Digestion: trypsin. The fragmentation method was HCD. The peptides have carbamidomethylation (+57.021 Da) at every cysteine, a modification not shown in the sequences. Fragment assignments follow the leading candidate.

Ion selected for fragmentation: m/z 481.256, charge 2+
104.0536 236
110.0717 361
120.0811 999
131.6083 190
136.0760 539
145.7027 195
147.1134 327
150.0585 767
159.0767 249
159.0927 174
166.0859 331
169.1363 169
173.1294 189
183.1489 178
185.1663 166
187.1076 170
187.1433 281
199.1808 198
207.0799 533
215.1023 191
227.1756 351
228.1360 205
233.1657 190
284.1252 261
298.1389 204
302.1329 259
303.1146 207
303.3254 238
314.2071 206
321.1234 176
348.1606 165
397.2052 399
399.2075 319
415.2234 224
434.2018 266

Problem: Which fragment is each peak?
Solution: 150.0585 is y1 +M | 207.0799 is y2 +G | 321.1234 is y4 +GG | 434.2018 is y5 +I | 215.1023 is b2 +VD | 302.1329 is b3 +S | 415.2234 is b4 +I | 303.1146 is y4-18 | 284.1252 is b3-18 | 397.2052 is b4-18 | 187.1076 is a2 | 228.1360 is int(IGG) | 314.2071 is int(SII) | 104.0536 is M immonium

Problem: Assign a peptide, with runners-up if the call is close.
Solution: VDSIIIGGGM
Posterior probability: 99%